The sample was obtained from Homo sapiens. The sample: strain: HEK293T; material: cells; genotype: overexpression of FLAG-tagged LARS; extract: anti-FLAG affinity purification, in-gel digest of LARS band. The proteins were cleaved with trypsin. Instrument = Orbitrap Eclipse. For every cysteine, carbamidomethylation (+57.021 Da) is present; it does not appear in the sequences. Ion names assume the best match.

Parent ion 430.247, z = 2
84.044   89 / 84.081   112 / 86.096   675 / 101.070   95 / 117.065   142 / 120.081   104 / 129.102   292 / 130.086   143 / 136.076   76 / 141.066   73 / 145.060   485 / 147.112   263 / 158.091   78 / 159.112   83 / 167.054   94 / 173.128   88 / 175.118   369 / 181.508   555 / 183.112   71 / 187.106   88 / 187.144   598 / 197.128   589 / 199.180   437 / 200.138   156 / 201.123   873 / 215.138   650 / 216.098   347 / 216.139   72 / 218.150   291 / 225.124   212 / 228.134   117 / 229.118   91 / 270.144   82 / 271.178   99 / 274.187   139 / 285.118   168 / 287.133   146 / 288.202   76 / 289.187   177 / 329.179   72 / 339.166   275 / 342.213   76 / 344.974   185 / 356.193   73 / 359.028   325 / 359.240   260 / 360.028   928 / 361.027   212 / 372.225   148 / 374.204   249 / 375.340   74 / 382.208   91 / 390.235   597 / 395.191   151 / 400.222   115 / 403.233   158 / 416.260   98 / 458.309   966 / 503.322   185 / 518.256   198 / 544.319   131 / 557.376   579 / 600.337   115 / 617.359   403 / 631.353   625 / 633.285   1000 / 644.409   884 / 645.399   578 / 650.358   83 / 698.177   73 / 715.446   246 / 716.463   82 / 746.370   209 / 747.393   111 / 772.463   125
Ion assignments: 84.044 (immonium E-H2O); 84.081 (immonium K-NH3); 86.096 (immonium L/I); 117.065 (a2); 129.102 (y1-H2O); 130.086 (y1-NH3); 145.060 (b2); 147.112 (y1); 200.138 (y2-H2O); 201.123 (y2-NH3); 216.098 (b3); 218.150 (y2); 271.178 (y3-H2O); 289.187 (y3); 329.179 (b4); 400.222 (y4-H2O); 644.409 (y6); 715.446 (y7); 772.463 (y8)
Potential peptides:
#1 SGALIEAAK [95%]
Mods: none
Elemental formula: C37H66N10O13
Monoisotopic mass: 858.4811 Da
Bond coverage: 7 of 8
Source protein: CCR4-NOT transcription complex subunit 10 (CNOT10, Q9H9A5)
Location: 207-215
Protein's organism: Homo sapiens
Neutral mass: 858.479 Da
Peptide ends: one end was not made by the enzyme
Order not shown by the fragments: I5-E6